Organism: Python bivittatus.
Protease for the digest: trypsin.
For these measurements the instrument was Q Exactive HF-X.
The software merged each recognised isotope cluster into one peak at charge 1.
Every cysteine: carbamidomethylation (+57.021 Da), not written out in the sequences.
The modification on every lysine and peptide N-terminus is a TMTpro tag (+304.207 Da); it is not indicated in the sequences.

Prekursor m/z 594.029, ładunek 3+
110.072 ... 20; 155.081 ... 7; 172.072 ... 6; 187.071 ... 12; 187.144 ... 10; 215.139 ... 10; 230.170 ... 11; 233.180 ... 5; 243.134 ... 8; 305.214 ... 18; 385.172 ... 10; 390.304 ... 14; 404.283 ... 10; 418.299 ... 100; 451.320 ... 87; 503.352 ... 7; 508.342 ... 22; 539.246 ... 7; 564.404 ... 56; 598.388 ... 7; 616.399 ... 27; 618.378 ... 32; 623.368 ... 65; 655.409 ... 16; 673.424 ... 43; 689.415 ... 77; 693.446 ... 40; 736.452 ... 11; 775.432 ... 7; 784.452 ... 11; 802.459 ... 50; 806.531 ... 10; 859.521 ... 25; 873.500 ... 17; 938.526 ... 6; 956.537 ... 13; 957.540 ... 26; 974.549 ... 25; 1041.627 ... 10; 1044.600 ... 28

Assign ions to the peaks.
451.32 -> y1+, 564.40 -> y2+, 693.45 -> y3+, 806.53 -> y4+, 418.30 -> b1+, 616.40 -> b3+, 673.42 -> b4+, 802.46 -> b5+, 873.50 -> b6+, 974.55 -> b7+, 598.39 -> b3-H2O+, 655.41 -> b4-H2O+, 784.45 -> b5-H2O+, 956.54 -> b7-H2O+, 390.30 -> a1+, 187.07 -> int GE, 187.14 -> int TL-CO, 215.14 -> int TL, 243.13 -> int LE, 385.17 -> int PTGE, 305.21 -> intact tag

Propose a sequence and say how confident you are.
1. IPTGEATLELK, 0.99

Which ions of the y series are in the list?
y1, y2, y3 and y4.